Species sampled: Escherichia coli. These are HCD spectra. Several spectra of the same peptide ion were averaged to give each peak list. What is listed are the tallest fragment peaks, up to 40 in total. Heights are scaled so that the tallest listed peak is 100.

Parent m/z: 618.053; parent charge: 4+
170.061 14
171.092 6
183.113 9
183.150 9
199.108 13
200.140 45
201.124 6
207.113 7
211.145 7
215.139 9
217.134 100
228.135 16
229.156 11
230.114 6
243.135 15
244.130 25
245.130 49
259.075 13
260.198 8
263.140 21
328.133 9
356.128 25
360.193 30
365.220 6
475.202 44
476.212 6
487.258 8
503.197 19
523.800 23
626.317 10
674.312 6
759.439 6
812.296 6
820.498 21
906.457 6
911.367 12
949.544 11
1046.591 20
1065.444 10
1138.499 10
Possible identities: {"NIVDGNHQMEPGMPESFNVLLK": "probable, 90%"}
Explained intensity: 24% | Order taken from the database: N1-I2, V3-E10, P11-M13, S16-L20, L21-K22
Ion assignments: 200.140 a2+ | 228.135 b2+ | 260.198 y2+ | 523.800 y9++ | 674.312 int PESFNV | 820.498 y7+ | 949.544 y8+ | 1046.591 y9+ | 1138.499 b10+